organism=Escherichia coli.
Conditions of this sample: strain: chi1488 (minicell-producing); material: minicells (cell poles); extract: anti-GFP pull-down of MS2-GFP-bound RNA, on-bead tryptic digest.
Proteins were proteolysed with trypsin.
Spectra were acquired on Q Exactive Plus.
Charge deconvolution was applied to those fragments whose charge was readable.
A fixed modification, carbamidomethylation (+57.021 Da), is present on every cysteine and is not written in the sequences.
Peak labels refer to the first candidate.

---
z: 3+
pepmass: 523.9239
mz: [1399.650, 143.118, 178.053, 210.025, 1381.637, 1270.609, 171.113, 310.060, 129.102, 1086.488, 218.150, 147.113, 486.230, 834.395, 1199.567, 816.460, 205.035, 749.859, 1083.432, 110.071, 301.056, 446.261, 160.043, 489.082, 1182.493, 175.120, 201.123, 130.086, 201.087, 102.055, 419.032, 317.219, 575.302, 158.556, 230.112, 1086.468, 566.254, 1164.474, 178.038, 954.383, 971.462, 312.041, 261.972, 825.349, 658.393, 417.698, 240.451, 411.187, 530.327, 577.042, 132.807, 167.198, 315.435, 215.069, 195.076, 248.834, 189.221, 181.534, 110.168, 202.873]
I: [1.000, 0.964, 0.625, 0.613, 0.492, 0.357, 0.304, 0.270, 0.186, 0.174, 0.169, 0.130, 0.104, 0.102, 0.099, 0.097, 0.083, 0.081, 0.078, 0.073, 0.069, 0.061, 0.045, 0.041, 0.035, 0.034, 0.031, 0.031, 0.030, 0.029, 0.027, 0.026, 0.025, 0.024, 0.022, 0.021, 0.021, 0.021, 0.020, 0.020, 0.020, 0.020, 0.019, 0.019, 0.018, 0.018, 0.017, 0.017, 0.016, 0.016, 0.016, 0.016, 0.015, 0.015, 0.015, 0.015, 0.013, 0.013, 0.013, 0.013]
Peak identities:
* 147.11 = y1
* 218.15 = y2
* 317.22 = y3
* 446.26 = y4
* 575.30 = y5
* 834.40 = y7
* 417.70 = y7 2+
* 971.46 = y8
* 486.23 = y8 2+
* 1086.49 = y9
* 1199.57 = y10
* 1270.61 = y11
* 1399.65 = y12
* 749.86 = y13 2+
* 171.11 = b2
* 129.10 = y1-H2O
* 130.09 = y1-NH3
* 201.12 = y2-NH3
* 1381.64 = y12-H2O
* 143.12 = a2
* 201.09 = int EA
* 102.06 = imm. E
* 110.07 = imm. H
Best match: AVEALDHCVEEVAK
Conf.: confident
Also possible: nothing close
Modified residues: only the fixed ones; Chemical formula: C66H108N18O24S; Monoisotopic mass: 1568.7505 Da; Mass error: -0.4 ppm; Matched intensity: 65%; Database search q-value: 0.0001; Protein: 2,3-bisphosphoglycerate-independent phosphoglycerate mutase (gpmI, Q8XDE9); Position in protein: 417-430; Neutral mass: 1568.750 Da; Residues the ladder does not order: C8-V9